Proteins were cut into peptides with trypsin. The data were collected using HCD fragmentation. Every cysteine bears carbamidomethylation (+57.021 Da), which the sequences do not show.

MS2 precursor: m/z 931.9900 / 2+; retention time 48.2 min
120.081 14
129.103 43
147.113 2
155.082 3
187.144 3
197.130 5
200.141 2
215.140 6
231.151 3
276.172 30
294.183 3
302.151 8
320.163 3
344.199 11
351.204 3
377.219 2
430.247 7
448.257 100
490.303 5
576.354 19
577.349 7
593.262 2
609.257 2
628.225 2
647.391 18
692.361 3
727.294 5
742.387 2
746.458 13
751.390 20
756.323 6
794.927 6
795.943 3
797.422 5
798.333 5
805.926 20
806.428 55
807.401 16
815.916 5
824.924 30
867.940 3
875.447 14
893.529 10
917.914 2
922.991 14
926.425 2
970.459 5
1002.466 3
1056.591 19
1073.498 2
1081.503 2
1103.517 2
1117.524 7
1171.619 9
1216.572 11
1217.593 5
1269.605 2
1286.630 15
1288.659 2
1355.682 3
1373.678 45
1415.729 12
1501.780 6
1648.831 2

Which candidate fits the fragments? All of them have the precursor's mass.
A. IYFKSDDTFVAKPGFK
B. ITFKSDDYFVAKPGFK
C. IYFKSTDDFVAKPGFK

Option B, ITFKSDDYFVAKPGFK.

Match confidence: 0.99
Identified fragments:
  120.081 Imm-F
  129.103 y1-H2O
  147.113 y1
  155.082 internal PG
  187.144 a2
  197.130 b2-H2O
  200.141 internal AK
  215.140 b2
  276.172 y2-H2O
  294.183 y2
  302.151 internal PGF
  344.199 b3-H2O
  351.204 y3
  377.219 internal TFK
  430.247 y4-H2O
  448.257 y4
  490.303 b4
  576.354 y5
  647.391 y6
  692.361 b6
  742.387 y13-H2O^2+
  746.458 y7
  751.390 y13^2+
  815.916 y14-H2O^2+
  824.924 y14^2+
  875.447 y15^2+
  893.529 y8
  922.991 prec-H2O^2+
  970.459 b8
  1056.591 y9
  1117.524 b9
  1171.619 y10
  1373.678 y12
  1415.729 b12
  1501.780 y13
  1648.831 y14